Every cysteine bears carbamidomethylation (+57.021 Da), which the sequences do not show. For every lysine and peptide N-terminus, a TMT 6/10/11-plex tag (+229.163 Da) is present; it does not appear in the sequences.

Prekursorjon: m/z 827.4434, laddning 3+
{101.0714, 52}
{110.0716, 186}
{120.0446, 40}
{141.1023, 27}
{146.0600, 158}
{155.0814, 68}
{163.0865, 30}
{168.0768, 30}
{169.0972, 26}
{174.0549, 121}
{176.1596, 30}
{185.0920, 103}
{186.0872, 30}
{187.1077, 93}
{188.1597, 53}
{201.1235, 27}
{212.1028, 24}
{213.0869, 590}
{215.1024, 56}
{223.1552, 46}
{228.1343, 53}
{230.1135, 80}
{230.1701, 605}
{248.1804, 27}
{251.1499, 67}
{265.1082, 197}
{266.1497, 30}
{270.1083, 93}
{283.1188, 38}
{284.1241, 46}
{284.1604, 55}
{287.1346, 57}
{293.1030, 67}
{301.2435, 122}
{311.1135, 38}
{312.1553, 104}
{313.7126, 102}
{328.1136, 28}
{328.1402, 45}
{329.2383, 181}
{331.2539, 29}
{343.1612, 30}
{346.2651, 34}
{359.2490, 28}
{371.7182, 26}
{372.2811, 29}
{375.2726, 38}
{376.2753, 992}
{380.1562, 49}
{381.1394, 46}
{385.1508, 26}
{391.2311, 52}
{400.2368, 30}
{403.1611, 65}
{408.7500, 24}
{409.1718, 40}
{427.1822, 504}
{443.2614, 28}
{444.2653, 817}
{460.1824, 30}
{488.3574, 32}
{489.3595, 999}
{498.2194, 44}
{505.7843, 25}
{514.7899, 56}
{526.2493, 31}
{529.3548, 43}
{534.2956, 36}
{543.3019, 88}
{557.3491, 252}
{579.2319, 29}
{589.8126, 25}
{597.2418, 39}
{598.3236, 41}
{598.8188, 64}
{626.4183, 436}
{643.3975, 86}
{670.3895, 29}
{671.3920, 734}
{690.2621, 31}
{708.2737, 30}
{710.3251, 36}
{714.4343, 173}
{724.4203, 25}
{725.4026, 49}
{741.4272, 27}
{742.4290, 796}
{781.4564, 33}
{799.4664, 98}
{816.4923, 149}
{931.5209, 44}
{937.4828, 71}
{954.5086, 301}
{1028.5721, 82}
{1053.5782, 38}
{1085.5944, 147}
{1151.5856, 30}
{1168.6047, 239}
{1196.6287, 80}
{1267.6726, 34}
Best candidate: VDINAPDVDVQGPDW(kyn)HLK
Confidence: good, 90%
Monoisotopic mass: 2479.3113 Da
Intensity explained: 85%
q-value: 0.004
Taxon: Mus musculus
Measured neutral mass: 2479.308 Da
Ions assigned: 101.0714 is immonium Q | 110.0716 is immonium H | 141.1023 is int. AP-CO | 155.0814 is int. GP | 169.0972 is int. AP | 185.0920 is int. PD-CO | 186.0872 is int. NA | 187.1077 is int. DV-CO | 213.0869 is int. PD | 215.1024 is int. DV | 223.1552 is int. HL-CO | 228.1343 is int. IN | 230.1701 is whole tag | 251.1499 is int. HL | 270.1083 is int. GPD | 284.1241 is int. APD | 301.2435 is a1 | 312.1553 is int. PDV | 313.7126 is y3++ | 328.1402 is int. W(kyn)H | 329.2383 is b1 | 343.1612 is int. DIN | 359.2490 is y1-NH3 | 376.2753 is y1 | 400.2368 is y4-NH3++ | 403.1611 is int. PDW(kyn) | 408.7500 is y4++ | 427.1822 is int. PDVD | 444.2653 is b2 | 460.1824 is int. GPDW(kyn) | 489.3595 is y2 | 505.7843 is y6-H2O++ | 514.7899 is y6++ | 526.2493 is int. PDVDV | 529.3548 is a3 | 534.2956 is y7-H2O++ | 543.3019 is y7++ | 557.3491 is b3 | 598.3236 is y8-H2O++ | 598.8188 is y8-NH3++ | 626.4183 is y3 | 643.3975 is a4 | 671.3920 is b4 | 714.4343 is a5 | 724.4203 is b5-H2O | 725.4026 is b5-NH3 | 742.4290 is b5 | 799.4664 is y4-NH3 | 816.4923 is y4 | 931.5209 is y5 | 937.4828 is b7-NH3 | 954.5086 is b7 | 1028.5721 is y6 | 1053.5782 is b8 | 1085.5944 is y7 | 1151.5856 is b9-NH3 | 1168.6047 is b9 | 1196.6287 is y8-NH3 | 1267.6726 is b10

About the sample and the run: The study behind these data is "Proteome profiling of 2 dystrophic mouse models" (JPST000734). Source species: Mus musculus. Sample details: strain: C57BL/6 background; material: tibialis anterior muscle; health: mixed: healthy and Duchenne muscular dystrophy models; time: 16 weeks of age; multiplexed genotypes: wild type, mdx, mdx52 (3 mice each); fraction: IEF fraction 20. Digestion was done with trypsin. Instrument: Q Exactive; fragmentation: HCD.